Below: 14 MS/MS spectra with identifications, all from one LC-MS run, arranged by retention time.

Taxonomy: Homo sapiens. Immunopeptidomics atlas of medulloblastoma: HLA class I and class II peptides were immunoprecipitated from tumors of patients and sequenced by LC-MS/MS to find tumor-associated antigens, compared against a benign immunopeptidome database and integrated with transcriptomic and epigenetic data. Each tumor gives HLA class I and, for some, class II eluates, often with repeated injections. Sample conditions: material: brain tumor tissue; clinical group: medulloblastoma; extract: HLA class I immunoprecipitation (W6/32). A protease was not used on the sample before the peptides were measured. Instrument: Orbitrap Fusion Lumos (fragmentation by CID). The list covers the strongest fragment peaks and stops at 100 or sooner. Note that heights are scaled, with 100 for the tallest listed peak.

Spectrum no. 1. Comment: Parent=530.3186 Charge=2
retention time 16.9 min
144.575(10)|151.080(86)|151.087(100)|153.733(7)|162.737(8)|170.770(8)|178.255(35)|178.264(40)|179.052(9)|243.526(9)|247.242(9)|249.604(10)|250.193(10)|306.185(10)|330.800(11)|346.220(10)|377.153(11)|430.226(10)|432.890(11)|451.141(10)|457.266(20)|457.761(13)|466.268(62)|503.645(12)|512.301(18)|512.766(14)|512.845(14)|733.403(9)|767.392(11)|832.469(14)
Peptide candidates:
- KVHTKKTAF: 0.90
Ion assignments: {"457.266": "y8-H2O++", "457.761": "y8-NH3++", "466.268": "b4", "832.469": "y7"}

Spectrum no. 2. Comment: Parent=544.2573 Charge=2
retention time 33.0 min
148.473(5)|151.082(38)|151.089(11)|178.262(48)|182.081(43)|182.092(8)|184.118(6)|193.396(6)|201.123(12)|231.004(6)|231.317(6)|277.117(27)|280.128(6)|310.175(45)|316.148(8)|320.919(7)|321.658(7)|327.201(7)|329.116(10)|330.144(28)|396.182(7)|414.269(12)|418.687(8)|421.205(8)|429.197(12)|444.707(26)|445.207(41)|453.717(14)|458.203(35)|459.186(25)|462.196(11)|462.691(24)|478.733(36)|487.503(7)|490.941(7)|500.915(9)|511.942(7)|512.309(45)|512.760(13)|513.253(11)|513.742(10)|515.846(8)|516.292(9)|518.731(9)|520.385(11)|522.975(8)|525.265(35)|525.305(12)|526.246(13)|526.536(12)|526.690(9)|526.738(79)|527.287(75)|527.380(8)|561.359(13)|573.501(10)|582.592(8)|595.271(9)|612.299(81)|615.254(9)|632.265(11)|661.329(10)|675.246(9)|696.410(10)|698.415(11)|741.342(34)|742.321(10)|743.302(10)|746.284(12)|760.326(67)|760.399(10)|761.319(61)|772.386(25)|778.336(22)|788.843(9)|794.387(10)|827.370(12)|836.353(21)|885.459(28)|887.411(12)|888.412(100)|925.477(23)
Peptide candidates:
- QAFESSQKY: 0.99
Ion assignments: {"182.081": "y1", "182.092": "b2-H2O", "277.117": "internal FE", "310.175": "y2", "330.144": "b3-NH3", "421.205": "y3-NH3", "444.707": "y7++", "445.207": "b8-NH3++", "453.717": "b8++", "458.203": "b4-H2O", "459.186": "b4-NH3", "525.265": "y4", "595.271": "y5-NH3", "612.299": "y5", "632.265": "b6-H2O", "741.342": "y6", "760.326": "b7-H2O", "761.319": "b7-NH3", "778.336": "b7", "888.412": "y7"}

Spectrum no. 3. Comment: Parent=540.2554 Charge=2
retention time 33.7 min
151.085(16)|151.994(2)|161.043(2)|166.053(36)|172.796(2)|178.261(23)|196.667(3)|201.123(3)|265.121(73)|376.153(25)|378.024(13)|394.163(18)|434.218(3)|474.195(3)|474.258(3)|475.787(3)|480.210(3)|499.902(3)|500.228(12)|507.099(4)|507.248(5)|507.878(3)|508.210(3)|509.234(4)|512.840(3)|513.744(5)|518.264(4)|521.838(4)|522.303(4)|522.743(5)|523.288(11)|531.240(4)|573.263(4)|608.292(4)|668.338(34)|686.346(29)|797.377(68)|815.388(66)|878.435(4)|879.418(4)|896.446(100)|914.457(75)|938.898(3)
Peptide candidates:
- EADRTLEVM(ox): 0.99
Ion assignments: {"166.053": "y1", "201.123": "y2-CH4SO", "265.121": "y2", "376.153": "y3-H2O", "394.163": "y3", "507.248": "y4", "573.263": "b5", "608.292": "y5", "668.338": "b6-H2O", "686.346": "b6", "797.377": "b7-H2O", "815.388": "b7", "879.418": "y7", "896.446": "b8-H2O", "914.457": "b8"}

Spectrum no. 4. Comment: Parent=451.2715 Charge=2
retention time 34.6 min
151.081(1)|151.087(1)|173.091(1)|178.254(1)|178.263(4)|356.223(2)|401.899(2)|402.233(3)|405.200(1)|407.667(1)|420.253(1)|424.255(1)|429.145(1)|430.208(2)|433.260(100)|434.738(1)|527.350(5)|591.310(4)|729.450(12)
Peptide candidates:
- ATTTPIIGK: 0.90
Ion assignments: {"173.091": "b2", "356.223": "y7-H2O++", "527.350": "y5", "729.450": "y7"}

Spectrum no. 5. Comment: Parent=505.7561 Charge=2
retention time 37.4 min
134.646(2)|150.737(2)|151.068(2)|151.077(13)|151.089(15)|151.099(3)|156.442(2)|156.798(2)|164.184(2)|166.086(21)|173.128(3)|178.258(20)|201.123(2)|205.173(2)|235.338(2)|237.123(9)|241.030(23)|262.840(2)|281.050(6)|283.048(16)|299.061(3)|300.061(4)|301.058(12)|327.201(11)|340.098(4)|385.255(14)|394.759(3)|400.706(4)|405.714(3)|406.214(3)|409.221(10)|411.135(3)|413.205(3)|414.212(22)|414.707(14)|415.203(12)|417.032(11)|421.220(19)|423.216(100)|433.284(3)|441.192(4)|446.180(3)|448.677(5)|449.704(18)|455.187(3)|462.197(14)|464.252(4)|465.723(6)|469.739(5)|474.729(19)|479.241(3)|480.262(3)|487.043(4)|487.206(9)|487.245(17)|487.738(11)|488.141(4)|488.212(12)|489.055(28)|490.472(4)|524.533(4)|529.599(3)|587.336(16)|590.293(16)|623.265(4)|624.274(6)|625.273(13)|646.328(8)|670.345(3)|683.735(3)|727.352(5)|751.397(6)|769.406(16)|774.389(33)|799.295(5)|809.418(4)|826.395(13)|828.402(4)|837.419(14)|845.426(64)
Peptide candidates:
- SPVHPQQAF: 0.99
Ion assignments: {"166.086": "y1", "237.123": "y2", "414.212": "b8-H2O++", "414.707": "b8-NH3++", "421.220": "b4", "423.216": "b8++", "590.293": "y5", "646.328": "b6", "727.352": "y6", "774.389": "b7", "828.402": "b8-NH3", "845.426": "b8"}

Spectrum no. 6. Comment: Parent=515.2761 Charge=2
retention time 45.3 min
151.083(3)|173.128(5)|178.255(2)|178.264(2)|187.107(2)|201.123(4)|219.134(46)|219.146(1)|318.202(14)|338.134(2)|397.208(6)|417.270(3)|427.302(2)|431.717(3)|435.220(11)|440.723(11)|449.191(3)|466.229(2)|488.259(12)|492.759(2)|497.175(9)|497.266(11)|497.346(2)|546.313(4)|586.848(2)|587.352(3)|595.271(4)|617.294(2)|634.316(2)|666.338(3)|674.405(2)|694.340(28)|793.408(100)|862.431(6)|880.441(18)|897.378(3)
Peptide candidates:
- EPEKEVVSL: 0.99
Ion assignments: {"187.107": "internal VS", "201.123": "y2-H2O", "219.134": "y2", "318.202": "y3", "338.134": "b3-H2O", "397.208": "b7-H2O++", "417.270": "y4", "440.723": "b8-H2O++", "466.229": "b4-H2O", "546.313": "y5", "595.271": "b5-H2O", "674.405": "y6", "694.340": "b6-H2O", "793.408": "b7-H2O", "880.441": "b8-H2O"}

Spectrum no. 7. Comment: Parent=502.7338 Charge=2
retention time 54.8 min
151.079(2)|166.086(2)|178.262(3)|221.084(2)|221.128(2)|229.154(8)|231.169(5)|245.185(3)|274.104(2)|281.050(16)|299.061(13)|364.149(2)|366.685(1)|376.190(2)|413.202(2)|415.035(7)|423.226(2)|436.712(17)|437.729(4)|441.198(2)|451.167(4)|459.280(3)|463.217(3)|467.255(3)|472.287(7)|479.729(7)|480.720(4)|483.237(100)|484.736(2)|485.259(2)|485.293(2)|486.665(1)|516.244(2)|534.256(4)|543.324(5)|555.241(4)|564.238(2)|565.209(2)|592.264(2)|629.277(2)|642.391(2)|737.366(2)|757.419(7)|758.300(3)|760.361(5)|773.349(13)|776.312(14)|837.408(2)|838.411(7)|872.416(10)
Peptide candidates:
- SPDLSEM(ox)PL: 0.90
Ion assignments: {"229.154": "y2", "376.190": "y3", "413.202": "b4", "592.264": "y5", "629.277": "b6", "758.300": "b7-H2O", "776.312": "b7"}

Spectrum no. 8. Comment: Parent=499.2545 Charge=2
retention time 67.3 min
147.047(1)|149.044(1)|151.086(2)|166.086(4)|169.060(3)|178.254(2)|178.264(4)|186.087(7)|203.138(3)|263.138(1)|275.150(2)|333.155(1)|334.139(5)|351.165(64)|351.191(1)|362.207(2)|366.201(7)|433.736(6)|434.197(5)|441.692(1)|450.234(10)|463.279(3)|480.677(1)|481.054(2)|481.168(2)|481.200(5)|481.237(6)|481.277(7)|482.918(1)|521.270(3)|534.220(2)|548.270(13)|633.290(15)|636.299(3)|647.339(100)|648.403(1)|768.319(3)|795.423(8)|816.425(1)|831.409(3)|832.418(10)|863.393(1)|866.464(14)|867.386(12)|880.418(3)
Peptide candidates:
- VYVDAVGQF: 0.99
Ion assignments: {"166.086": "y1", "186.087": "internal GQ", "263.138": "b2", "333.155": "y3-H2O", "334.139": "y3-NH3", "351.165": "y3", "362.207": "b3", "450.234": "y4", "521.270": "y5", "548.270": "b5", "636.299": "y6", "647.339": "b6", "832.418": "b8", "880.418": "y8-H2O"}

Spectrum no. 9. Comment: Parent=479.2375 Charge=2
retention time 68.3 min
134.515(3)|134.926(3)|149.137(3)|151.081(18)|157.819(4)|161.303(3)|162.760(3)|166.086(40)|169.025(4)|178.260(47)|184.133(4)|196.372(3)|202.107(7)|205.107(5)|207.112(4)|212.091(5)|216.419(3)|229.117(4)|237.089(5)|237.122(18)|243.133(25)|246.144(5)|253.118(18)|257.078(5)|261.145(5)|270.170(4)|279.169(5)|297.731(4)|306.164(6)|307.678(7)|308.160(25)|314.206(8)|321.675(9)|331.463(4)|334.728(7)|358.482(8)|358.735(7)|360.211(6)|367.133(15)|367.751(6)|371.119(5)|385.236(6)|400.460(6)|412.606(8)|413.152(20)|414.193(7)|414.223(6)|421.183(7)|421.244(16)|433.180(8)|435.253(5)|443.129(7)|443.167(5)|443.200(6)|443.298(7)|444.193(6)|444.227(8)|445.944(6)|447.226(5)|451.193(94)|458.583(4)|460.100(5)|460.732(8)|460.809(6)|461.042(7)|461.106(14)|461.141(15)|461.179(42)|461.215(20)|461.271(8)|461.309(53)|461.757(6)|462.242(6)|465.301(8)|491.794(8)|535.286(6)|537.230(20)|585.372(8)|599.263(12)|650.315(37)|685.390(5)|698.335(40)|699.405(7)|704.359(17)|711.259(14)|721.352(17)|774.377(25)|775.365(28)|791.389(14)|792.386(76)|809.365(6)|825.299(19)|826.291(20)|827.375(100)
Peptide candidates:
- SYTANLAAF: 0.99
Ion assignments: {"166.086": "y1", "237.122": "y2", "308.160": "y3", "421.244": "y4", "535.286": "y5", "537.230": "b5", "650.315": "b6", "721.352": "b7", "774.377": "b8-H2O", "775.365": "b8-NH3", "792.386": "b8"}

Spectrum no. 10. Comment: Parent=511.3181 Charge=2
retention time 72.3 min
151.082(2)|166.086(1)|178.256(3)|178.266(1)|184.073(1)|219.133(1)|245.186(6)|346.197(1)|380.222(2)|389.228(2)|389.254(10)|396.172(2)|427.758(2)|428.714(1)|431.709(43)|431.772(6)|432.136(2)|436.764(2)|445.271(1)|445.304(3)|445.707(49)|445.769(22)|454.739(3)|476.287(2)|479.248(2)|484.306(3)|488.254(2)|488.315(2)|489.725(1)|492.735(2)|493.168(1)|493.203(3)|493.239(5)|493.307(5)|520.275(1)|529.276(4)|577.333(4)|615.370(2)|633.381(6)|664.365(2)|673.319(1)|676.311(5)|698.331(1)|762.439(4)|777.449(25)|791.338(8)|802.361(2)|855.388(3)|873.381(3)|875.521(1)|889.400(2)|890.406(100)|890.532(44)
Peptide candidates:
- KFISTSLLL: 0.99
Ion assignments: {"245.186": "y2", "380.222": "b7-H2O++", "389.228": "b7++", "389.254": "b3", "436.764": "b8-H2O++", "445.304": "y4", "445.769": "b8++", "476.287": "b4", "577.333": "b5", "615.370": "y6-H2O", "633.381": "y6", "664.365": "b6", "777.449": "b7", "875.521": "y8-H2O", "890.532": "b8"}
Likely interfering peptide: FPANVM(ox)DVI/2 at m/z 511.25, with y3 346.197, b5 529.276, b6 676.311, b7 791.338, b8 890.406

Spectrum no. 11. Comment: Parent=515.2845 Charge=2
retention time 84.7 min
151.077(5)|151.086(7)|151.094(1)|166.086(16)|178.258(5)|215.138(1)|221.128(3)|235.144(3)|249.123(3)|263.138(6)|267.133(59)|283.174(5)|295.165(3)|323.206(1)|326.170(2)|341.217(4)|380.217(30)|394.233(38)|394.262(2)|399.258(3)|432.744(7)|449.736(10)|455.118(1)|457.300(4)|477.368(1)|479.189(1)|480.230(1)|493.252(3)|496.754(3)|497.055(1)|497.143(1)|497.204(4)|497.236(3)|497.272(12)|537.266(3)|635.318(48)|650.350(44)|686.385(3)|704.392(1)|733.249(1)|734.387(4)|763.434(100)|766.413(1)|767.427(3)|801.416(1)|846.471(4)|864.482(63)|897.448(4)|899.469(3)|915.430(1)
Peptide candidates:
- LPDPNLITF: 0.99
Ion assignments: {"166.086": "y1", "215.138": "internal IT", "249.123": "y2-H2O", "267.133": "y2", "326.170": "b3", "341.217": "internal NLI", "380.217": "y3", "537.266": "b5", "650.350": "b6", "686.385": "y6-H2O", "704.392": "y6", "763.434": "b7", "801.416": "y7-H2O", "846.471": "b8-H2O", "864.482": "b8"}

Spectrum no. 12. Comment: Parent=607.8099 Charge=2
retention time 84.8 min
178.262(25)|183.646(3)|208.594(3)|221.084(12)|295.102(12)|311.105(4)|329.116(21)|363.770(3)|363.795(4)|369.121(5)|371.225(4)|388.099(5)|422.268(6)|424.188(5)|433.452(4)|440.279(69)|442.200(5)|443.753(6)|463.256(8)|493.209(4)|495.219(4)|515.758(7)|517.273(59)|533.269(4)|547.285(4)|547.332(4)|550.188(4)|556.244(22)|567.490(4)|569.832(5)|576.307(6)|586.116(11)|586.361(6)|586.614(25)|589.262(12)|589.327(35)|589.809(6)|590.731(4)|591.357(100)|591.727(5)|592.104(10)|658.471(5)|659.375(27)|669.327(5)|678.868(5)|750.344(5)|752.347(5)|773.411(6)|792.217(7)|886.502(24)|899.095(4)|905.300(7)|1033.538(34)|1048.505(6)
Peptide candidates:
- TPFTVINIM(ox)Y: 0.99
Ion assignments: {"311.105": "y2-H2O", "329.116": "y2", "424.188": "y3-H2O", "442.200": "y3", "556.244": "y4", "659.375": "b6", "669.327": "y5", "773.411": "b7", "886.502": "b8", "1033.538": "b9"}

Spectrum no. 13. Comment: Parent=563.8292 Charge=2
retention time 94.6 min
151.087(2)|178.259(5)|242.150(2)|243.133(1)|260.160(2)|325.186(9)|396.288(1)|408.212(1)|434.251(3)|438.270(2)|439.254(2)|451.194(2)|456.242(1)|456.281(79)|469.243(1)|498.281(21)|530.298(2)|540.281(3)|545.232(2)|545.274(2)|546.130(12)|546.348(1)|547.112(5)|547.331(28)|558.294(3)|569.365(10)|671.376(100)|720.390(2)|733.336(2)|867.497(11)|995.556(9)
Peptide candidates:
- FPEALIPVQL: 0.90
Ion assignments: {"242.150": "y2-H2O", "243.133": "y2-NH3", "260.160": "y2", "325.186": "internal PVQ", "438.270": "y4-H2O", "439.254": "y4-NH3", "456.281": "y4", "530.298": "a5", "540.281": "b5-H2O", "558.294": "b5", "569.365": "y5", "671.376": "b6", "867.497": "b8", "995.556": "b9"}

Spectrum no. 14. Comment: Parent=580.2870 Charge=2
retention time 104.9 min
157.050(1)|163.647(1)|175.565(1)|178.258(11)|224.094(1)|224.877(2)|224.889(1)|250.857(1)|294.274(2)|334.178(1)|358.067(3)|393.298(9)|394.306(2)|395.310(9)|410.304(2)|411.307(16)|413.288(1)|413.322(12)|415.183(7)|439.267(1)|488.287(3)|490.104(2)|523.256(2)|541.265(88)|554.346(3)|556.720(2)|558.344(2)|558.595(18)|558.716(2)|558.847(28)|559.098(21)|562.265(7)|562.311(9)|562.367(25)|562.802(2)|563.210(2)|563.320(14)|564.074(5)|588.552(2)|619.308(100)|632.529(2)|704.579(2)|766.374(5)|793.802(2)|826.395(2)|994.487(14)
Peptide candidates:
- VYADGIFDLF: 0.90
Ion assignments: {"334.178": "b3", "523.256": "y4-H2O", "541.265": "y4", "619.308": "b6", "766.374": "b7", "826.395": "y7", "994.487": "b9"}